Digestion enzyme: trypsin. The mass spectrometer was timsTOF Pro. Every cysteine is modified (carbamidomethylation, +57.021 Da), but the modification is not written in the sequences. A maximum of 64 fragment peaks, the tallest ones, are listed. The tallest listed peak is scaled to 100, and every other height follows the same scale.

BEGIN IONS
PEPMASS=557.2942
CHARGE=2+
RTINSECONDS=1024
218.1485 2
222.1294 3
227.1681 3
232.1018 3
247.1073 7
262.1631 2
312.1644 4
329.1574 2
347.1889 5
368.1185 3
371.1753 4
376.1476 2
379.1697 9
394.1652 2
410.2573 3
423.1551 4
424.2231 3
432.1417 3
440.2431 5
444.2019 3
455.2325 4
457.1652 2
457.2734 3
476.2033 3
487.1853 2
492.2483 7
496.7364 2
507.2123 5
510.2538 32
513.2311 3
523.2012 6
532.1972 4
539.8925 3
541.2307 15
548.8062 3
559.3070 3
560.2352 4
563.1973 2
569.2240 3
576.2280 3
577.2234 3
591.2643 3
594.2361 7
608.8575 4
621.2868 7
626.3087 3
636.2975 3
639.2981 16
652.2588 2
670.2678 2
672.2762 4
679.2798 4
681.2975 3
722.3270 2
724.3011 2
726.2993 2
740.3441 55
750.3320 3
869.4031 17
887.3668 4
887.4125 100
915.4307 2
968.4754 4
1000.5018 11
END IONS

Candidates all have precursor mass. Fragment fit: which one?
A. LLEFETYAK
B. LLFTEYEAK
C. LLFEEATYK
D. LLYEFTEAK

The answer is B, LLFTEYEAK.

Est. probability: 99%
What each peak is:
m/z 218.1485: y2
m/z 347.1889: y3
m/z 457.2734: b4-H2O
m/z 492.2483: y4-H2O
m/z 510.2538: y4
m/z 523.2012: TEYE internal
m/z 541.2307: FTEY internal
m/z 621.2868: y5-H2O
m/z 639.2981: y5
m/z 722.3270: y6-H2O
m/z 740.3441: y6
m/z 869.4031: y7-H2O
m/z 887.4125: y7
m/z 1000.5018: y8